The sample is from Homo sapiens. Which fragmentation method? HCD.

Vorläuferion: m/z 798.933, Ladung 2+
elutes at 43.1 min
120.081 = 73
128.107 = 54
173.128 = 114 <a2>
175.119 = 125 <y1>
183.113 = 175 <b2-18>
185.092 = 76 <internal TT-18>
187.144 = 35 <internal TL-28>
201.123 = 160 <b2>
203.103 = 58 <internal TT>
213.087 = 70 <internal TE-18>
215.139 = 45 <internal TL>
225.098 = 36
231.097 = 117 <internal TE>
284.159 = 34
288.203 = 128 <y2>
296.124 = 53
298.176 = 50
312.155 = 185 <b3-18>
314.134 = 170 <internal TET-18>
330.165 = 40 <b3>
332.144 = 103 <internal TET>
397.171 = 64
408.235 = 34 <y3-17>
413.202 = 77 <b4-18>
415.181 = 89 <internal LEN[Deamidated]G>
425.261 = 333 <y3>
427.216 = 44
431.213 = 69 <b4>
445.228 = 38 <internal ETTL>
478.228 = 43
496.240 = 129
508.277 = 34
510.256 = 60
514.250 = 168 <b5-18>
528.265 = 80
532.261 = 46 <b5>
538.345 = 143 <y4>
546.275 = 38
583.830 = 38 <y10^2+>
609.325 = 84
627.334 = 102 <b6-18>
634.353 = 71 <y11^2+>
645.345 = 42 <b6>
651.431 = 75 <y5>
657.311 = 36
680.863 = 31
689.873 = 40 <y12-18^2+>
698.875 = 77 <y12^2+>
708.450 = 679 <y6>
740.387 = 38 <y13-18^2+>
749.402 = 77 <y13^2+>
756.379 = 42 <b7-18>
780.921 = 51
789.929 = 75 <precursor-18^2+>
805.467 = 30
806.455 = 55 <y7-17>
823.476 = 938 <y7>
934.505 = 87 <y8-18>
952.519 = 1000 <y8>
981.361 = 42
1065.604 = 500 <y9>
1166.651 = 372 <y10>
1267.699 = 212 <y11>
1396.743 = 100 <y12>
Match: VTETTLEN[Deamidated]GLIHLR - very strong, 99%
Elemental formula: C69H117N19O24
Calculated mass: 1595.8519 Da
Explained intensity: 87%
Backbone bonds with an ion: 13 of 13
Protein match: DNA polymerase subunit gamma-2 (POLG2, Q9UHN1)
Organism: Homo sapiens
Observed mass: 1595.851 Da
Order not fixed by the main ion series: none